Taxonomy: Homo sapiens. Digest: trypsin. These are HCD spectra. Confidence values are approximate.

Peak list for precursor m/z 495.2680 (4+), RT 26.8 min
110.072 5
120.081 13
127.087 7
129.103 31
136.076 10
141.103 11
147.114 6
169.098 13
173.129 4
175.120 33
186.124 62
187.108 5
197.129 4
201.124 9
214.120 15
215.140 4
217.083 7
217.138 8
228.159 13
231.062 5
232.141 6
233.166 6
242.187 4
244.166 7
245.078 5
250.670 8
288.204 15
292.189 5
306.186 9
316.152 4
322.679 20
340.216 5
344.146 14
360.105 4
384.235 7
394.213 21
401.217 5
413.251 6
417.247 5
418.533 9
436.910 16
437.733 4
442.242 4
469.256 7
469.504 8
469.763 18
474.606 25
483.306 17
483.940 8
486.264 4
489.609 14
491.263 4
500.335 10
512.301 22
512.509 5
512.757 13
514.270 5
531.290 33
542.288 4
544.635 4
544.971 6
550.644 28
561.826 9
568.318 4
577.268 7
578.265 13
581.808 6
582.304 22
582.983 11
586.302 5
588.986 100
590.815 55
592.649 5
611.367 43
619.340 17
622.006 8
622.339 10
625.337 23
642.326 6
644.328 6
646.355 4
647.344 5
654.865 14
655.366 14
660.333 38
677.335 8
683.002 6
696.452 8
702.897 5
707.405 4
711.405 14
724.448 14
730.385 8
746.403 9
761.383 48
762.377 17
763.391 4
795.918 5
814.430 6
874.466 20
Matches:
1) NVDDILKPPGRESRPER (99%)
Mods: none
Precursor mass error: +1.9 ppm
Matched intensity: 42%
Protein match: YLP motif-containing protein 1 (YLPM1, P49750)
Species: Homo sapiens
Measured neutral mass: 1977.043 Da
Order taken from the database: P9-E12, S13-R14, P15-E16
Annotation:
- 175.120: y1
- 186.124: a2
- 214.120: b2
- 322.679: y5^2+
- 344.146: internal DDI
- 394.213: y10^3+
- 401.217: y3
- 436.910: y11^3+
- 474.606: y12^3+
- 512.301: y13^3+
- 542.288: y9^2+
- 550.644: y14^3+
- 581.808: y10-18^2+
- 582.304: y10-17^2+
- 588.986: y15^3+
- 590.815: y10^2+
- 622.006: y16^3+
- 622.339: y16^3+ 13C
- 646.355: y11-17^2+
- 654.865: y11^2+
- 655.366: y11^2+ 13C
- 702.897: y12-17^2+
- 711.405: y12^2+
- 874.466: y15-17^2+